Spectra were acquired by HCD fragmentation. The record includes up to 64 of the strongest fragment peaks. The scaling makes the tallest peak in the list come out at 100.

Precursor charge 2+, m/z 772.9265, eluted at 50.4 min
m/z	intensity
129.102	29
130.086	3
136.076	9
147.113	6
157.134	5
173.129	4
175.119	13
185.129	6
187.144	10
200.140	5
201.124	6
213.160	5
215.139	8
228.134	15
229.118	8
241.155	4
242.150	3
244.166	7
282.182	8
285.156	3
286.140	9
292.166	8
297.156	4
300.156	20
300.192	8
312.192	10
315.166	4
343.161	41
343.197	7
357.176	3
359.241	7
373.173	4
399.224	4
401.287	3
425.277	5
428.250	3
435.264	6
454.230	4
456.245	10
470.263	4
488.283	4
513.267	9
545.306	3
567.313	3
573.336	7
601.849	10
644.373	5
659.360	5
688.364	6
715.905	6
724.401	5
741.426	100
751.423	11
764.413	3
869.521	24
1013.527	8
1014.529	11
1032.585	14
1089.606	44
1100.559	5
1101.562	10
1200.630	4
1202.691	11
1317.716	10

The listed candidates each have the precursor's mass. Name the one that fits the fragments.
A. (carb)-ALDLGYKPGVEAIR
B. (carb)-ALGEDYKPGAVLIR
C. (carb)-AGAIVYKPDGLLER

A.

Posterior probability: 99%
Ions assigned: 175.12 y1 +R | 359.24 y3 +AI | 488.28 y4 +E | 644.37 y6 +GV | 741.43 y7 +P | 869.52 y8 +K | 435.26 y8^2+ | 1032.59 y9 +Y | 1089.61 y10 +G | 545.31 y10^2+ | 1202.69 y11 +L | 601.85 y11^2+ | 1317.72 y12 +D | 659.36 y12^2+ | 715.91 y13^2+ +L | 228.13 b2 +(carb)-AL | 343.16 b3 +D | 456.25 b4 +L | 513.27 b5 +G | 724.40 y7-NH3 | 200.14 a2 | 315.17 a3 | 428.25 a4 | 764.41 parent-NH3^2+ | 157.13 AI-CO internal | 185.13 AI internal | 201.12 LD-CO internal | 229.12 LD internal | 286.14 DLG internal | 292.17 YK internal | 300.16 VEA internal | 357.18 GVEA internal | 399.22 LDLG internal | 454.23 PGVEA internal | 567.31 PGVEAI internal | 136.08 Imm-Y